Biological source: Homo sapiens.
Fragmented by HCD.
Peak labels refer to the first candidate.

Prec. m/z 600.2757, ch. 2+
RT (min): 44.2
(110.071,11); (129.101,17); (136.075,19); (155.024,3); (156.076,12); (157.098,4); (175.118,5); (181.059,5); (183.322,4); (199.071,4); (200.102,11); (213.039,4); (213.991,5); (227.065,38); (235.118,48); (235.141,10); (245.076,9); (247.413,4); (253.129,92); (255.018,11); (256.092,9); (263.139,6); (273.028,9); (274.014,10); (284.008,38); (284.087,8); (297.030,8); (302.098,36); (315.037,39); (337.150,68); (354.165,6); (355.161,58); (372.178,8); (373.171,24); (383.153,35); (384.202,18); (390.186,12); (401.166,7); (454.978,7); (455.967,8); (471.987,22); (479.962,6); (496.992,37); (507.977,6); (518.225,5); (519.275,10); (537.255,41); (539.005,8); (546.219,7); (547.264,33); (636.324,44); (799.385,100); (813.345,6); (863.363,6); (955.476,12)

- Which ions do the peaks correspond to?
  156.076 = y1; 253.129 = y2; 390.186 = y3; 537.255 = y4; 636.324 = y5; 799.385 = y6; 955.476 = y8; 245.076 = b2; 302.098 = b3; 401.166 = b4; 235.118 = y2-H2O; 372.178 = y3-H2O; 227.065 = b2-H2O; 284.087 = b3-H2O; 383.153 = b4-H2O; 546.219 = b5-H2O; 373.171 = a4; 129.101 = GV-CO internal; 157.098 = GV internal; 263.139 = VY internal; 384.202 = VFH internal; 547.264 = YVFH internal; 110.071 = imm H; 136.075 = imm Y

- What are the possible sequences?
  * EDGVYVFHPH [0.99]

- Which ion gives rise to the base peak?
  m/z 799.385 is assigned as y6, that is, the last 6 residues (YVFHPH), charge 1+.